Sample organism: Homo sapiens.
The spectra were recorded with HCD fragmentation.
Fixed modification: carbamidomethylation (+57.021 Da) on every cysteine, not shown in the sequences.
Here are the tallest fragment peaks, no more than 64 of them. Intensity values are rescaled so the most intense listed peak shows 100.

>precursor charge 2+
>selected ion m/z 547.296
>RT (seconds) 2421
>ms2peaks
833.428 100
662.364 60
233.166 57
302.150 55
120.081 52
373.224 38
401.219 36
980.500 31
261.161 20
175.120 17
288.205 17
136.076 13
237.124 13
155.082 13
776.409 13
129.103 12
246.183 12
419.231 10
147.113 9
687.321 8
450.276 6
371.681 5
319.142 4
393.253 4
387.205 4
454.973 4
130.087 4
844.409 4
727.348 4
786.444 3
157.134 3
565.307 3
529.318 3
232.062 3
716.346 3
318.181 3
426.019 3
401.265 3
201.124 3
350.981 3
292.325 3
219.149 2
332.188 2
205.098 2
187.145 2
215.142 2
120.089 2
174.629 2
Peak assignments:
ion	m/z
y1	175.12
y2	288.21
y4	565.31
y5	662.36
y6	776.41
y7	833.43
y8	980.50
b2	261.16
b3	318.18
a2	233.17
int(FG)	205.10
int(FGN)	319.14
imm. F	120.08
imm. Y	136.08
Peptide call: IFGNPNYLR
Probability: 99%
Modifications: none; Calculated mass: 1092.5716 Da; Intensity explained: 58%; From protein: 26S proteasome non-ATPase regulatory subunit 5 (PSMD5, Q16401); Stretches of unproven order: N6-Y7